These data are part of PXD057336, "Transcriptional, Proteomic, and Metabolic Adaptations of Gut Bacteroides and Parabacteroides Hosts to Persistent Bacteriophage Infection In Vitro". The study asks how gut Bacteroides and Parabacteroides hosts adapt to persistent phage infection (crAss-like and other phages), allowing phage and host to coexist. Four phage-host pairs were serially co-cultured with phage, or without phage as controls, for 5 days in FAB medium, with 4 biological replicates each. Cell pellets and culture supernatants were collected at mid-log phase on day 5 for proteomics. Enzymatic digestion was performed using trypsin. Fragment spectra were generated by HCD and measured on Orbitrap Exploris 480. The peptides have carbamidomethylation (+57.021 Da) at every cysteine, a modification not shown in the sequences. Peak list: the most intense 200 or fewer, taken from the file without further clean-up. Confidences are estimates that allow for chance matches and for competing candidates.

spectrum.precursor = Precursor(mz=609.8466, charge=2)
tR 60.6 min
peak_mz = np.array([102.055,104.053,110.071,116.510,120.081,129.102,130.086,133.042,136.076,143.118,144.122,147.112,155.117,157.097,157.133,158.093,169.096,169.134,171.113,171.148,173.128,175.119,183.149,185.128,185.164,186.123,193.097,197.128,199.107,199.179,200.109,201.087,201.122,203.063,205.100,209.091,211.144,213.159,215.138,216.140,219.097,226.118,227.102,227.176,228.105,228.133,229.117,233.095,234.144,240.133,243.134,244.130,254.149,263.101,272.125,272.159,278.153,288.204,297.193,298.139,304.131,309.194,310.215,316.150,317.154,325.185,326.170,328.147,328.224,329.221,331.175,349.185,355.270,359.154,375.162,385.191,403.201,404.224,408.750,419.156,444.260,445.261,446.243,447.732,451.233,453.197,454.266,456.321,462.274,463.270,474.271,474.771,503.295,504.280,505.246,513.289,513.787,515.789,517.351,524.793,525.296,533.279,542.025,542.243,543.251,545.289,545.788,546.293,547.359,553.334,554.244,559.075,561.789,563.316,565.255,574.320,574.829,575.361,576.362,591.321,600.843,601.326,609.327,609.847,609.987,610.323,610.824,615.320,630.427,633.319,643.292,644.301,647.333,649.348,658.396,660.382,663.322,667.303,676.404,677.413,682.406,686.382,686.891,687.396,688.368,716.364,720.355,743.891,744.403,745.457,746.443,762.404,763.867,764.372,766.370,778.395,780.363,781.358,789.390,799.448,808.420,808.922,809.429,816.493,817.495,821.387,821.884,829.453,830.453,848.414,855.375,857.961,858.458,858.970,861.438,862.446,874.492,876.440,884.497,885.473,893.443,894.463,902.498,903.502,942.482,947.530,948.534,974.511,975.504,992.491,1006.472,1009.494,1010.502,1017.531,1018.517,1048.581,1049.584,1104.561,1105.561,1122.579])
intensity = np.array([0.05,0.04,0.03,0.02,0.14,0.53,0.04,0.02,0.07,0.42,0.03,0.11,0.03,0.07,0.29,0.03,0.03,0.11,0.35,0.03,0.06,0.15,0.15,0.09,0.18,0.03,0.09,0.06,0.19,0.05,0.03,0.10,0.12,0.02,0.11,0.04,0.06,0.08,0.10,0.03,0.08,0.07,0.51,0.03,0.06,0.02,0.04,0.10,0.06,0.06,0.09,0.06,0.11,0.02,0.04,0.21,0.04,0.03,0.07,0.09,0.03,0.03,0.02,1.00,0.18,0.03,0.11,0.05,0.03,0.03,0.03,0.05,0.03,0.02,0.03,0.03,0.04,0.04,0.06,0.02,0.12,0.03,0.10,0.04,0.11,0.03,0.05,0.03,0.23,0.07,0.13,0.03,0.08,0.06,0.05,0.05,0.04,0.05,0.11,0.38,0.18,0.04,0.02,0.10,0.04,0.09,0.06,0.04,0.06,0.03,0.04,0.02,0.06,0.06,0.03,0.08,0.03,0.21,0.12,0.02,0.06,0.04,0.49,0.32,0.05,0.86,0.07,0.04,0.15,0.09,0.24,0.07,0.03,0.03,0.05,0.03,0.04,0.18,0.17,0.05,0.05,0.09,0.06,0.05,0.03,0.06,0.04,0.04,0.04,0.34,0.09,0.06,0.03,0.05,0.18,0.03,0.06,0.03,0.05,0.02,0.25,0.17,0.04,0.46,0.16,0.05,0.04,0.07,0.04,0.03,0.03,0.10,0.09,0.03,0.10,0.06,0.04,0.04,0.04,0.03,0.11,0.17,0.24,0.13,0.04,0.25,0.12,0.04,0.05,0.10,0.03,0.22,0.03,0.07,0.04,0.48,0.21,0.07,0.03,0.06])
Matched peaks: 175.119 [y1], 288.204 [y2], 517.351 [y4], 630.427 [y5], 745.457 [y6], 816.493 [y7], 408.750 [y7(2+)], 947.530 [y8], 474.271 [y8(2+)], 1048.581 [y9], 524.793 [y9(2+)], 574.320 [y10(2+)], 171.113 [b2], 272.159 [b3], 403.201 [b4], 158.093 [y1-17], 515.789 [y9-18(2+)], 254.149 [b3-18], 385.191 [b4-18], 143.118 [a2], 600.843 [parent-18(2+)], 601.326 [parent-17(2+)], 609.847 [parent(2+)], 304.131 [internal TMA], 419.156 [internal TMAD], 104.053 [imm M], 144.122 [a2 isotope], 474.771 [y8(2+) isotope], 525.296 [y9(2+) isotope], 817.495 [y7 isotope], 948.534 [y8 isotope], 1049.584 [y9 isotope]
Suggested sequence: AVTMADITKLR
Chance of being right: 99%
Other candidates: none close
Modified residues: none | Molecular formula: C52H95N15O16S | Calculated mass: 1217.6802 Da | Share of listed intensity explained: 26% | Backbone bonds with an ion: 9 of 10 | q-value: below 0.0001 | Neutral mass: 1217.679 Da